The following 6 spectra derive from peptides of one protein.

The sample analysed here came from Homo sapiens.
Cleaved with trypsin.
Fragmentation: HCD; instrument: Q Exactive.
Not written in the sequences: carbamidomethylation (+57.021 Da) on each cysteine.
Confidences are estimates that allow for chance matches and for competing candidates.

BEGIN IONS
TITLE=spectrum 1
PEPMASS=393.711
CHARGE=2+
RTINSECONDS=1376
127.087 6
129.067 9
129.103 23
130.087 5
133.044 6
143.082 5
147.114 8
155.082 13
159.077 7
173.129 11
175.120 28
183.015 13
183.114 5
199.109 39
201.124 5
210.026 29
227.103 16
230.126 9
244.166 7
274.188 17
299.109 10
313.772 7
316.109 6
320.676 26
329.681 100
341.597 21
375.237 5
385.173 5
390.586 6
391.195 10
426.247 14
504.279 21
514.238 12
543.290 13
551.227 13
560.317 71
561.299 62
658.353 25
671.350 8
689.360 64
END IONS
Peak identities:
ion	m/z
y1+ +R	175.120
y2+ +V	274.188
y4+ +TE	504.279
y5+ +G	561.299
y6+ +P	658.353
y6++	329.681
b2+ +GA	129.067
y5-H2O+	543.290
y6-H2O++	320.676
internal PGTE	385.173
Possible sequences: {"GAPGTEVR": "98%"}

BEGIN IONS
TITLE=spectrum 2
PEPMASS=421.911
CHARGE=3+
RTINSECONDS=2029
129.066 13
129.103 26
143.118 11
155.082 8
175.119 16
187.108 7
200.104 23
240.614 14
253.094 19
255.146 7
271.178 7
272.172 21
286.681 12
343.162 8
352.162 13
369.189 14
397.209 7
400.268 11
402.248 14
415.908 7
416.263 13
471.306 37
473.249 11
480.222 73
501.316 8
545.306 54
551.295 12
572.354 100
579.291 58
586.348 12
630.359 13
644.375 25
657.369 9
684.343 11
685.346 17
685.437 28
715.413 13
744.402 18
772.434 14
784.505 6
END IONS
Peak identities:
ion	m/z
y1+ +R	175.119
y2+ +P	272.172
y3+ +K	400.268
y4+ +A	471.306
y5+ +T	572.354
y5++	286.681
y6+ +L	685.437
y7+ +V	784.505
b2+ +HD	253.094
b3+ +V	352.162
b4+ +Q	480.222
b4++	240.614
b5+ +V	579.291
b10++	545.306
y2-NH3+	255.146
a5+	551.295
precursor-H2O+++	415.908
internal DVQ	343.162
Possible sequences: {"HDVQVLTAKPR": "99%"}

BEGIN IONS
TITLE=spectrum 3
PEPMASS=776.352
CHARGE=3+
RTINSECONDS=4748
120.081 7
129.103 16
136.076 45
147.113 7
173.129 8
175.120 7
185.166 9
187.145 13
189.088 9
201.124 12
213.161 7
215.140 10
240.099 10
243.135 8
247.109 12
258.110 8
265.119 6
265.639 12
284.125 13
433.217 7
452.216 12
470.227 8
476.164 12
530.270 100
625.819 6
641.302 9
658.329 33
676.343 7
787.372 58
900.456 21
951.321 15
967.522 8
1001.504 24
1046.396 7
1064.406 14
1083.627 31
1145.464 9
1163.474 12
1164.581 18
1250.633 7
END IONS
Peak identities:
ion	m/z
y1+ +R	175.120
y4+ +SNG	433.217
y5+ +P	530.270
y5++	265.639
y6+ +Q	658.329
y7+ +E	787.372
y8+ +I	900.456
y9+ +T	1001.504
b2+ +ST	189.088
b5+ +DGD	476.164
b10+	951.321
b11+ +L	1064.406
b12+ +V	1163.474
y6-NH3+	641.302
b11-H2O+	1046.396
b12-H2O+	1145.464
internal LV-CO	185.166
internal TI-CO	187.145
internal LV	213.161
internal TI	215.140
internal EQ-H2O	240.099
internal IE	243.135
internal YT-H2O	247.109
internal EQ	258.110
internal YT	265.119
Imm-Y	136.076
Possible sequences: {"STDGDSGSEDLVYTIEQPSNGR": "99%"}

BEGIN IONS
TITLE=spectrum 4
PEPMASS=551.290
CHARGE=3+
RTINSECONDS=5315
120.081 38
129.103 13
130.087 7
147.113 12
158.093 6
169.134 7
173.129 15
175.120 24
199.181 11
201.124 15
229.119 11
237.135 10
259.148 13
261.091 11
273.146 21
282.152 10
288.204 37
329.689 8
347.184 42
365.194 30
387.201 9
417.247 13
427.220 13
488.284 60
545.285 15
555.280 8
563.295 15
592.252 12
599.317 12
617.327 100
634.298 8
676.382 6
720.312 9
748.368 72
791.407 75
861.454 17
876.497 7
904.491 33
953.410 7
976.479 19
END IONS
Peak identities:
ion	m/z
y1+ +R	175.120
y2+ +L	288.204
y3+ +E	417.247
y4+ +A	488.284
y5+ +E	617.327
y6+ +M	748.368
y7+ +L	861.454
y8+ +D	976.479
y9++ +L	545.285
b2+ +HV	237.135
b3+ +Q	365.194
b5+ +PT	563.295
b5++	282.152
b6+ +L	676.382
b7+ +D	791.407
b8+ +L	904.491
y1-NH3+	158.093
y5-H2O+	599.317
b3-H2O+	347.184
b5-H2O++	273.146
b6-H2O++	329.689
b7-H2O++	387.201
a8+	876.497
internal LD-CO	201.124
internal LD	229.119
internal ME	261.091
internal PTLD	427.220
Possible sequences: {"HVQPTLDLMEAELR": "99%"}

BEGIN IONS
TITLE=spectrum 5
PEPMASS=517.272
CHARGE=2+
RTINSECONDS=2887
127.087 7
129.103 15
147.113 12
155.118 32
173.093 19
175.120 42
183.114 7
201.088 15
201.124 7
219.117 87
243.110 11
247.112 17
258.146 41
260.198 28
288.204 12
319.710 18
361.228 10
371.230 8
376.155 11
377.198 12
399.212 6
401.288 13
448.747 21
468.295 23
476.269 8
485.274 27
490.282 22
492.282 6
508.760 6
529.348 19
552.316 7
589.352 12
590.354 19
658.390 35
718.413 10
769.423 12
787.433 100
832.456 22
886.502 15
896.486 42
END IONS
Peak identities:
ion	m/z
y1+ +R	175.120
y2+ +I	288.204
y3+ +L	401.288
y4+ +Q	529.348
y5+ +E	658.390
y6+ +E	787.433
y7+ +V	886.502
b2+ +M(+15.99)V	247.112
b3+ +E	376.155
y6-H2O+	769.423
b2-CH4SO+	183.114
a2+	219.117
precursor-CH4SO++	485.274
precursor-NH3++	508.760
Possible sequences: {"M(+15.99)VEEQLIR": "99%"}

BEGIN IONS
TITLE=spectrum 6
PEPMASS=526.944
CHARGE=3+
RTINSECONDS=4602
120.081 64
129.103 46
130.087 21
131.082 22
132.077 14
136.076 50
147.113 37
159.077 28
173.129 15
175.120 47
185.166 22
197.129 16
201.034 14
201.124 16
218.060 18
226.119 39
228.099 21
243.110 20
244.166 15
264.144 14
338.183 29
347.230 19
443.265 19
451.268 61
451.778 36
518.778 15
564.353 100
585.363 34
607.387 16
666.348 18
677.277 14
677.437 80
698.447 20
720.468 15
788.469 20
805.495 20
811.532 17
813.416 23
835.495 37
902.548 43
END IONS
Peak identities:
ion	m/z
y1+ +R	175.120
y2+ +Y	338.183
y3+ +L	451.268
y4+ +L	564.353
y5+ +L	677.437
y6+ +Q	805.495
y7+ +P	902.548
y7++	451.778
b2+ +AS	159.077
b8+	677.277
y6-NH3+	788.469
y7-NH3++	443.265
b3-H2O+	228.099
a2+	131.082
internal PQ	226.119
Imm-Y	136.076
Possible sequences: {"ASSSAGTDPQLLLYR": "99%"}

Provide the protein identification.
Chondroitin sulfate proteoglycan 4 (CSPG4, Q6UVK1).